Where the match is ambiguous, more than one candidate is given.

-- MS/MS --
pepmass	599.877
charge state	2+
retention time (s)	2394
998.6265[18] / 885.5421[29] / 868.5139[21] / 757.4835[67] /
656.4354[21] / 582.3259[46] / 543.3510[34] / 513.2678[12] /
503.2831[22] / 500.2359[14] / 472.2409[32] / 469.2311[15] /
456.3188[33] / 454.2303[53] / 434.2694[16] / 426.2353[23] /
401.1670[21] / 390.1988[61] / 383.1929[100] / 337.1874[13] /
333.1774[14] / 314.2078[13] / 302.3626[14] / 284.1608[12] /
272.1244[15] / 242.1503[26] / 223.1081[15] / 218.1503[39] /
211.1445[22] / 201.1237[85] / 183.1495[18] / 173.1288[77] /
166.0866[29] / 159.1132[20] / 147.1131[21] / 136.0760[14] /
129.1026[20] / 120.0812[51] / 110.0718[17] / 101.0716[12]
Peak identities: 201.1237 b2 | 173.1288 a2 | 757.4835 y7 | 543.3510 y5 | 456.3188 y4 | 885.5421 y8 | 868.5139 y8-NH3 | 656.4354 y6 | 147.1131 y1 | 129.1026 y1-H2O | 998.6265 y9 | 434.2694 y8-H2O^2 | 314.2078 b3 | 284.1608 int SPV | 101.0716 immonium Q
Candidates, best first:
1. SLLQTISPVLK	firm
PTMs: none; Theoretical neutral mass: 1197.7333 Da; Matched intensity: 40%; Bond coverage: 7 of 10; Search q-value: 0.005

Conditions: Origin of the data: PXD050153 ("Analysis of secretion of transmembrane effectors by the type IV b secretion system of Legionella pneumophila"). The analysed material came from Legionella pneumophila. For digestion, trypsin was used. Mass spectrometer Q Exactive, fragmentation HCD.